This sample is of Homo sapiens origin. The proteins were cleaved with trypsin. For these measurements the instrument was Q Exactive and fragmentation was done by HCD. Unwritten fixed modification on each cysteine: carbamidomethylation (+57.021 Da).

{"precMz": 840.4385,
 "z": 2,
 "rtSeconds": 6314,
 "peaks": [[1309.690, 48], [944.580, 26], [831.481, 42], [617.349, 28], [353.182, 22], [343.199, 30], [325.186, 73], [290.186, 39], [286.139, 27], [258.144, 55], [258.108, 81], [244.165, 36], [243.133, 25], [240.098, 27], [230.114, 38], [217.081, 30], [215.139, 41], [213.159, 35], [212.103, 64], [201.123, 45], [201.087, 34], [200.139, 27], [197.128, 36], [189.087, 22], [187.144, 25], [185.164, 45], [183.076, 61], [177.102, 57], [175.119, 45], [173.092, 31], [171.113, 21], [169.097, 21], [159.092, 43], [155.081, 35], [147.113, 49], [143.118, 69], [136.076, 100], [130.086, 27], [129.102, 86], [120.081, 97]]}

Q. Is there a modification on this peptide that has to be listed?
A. None.

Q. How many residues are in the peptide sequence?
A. Residue count: 15.

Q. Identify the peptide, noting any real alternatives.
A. EAGISDYLTIEELVK
Estimated confidence: almost certain, 99%
Alternatives: none

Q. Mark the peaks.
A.
147.113: y(1)+
617.349: y(5)+
831.481: y(7)+
1309.690: y(11)+
201.087: b(2)+
258.108: b(3)+
129.102: y(1)-H2O+
130.086: y(1)-NH3+
183.076: b(2)-H2O+
240.098: b(3)-H2O+
353.182: b(4)-H2O+
173.092: a(2)+
230.114: a(3)+
258.144: internal GIS
136.076: imm Y

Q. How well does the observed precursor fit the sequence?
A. The theoretical value, m/z 840.4405, yields a relative error of -2.4 ppm.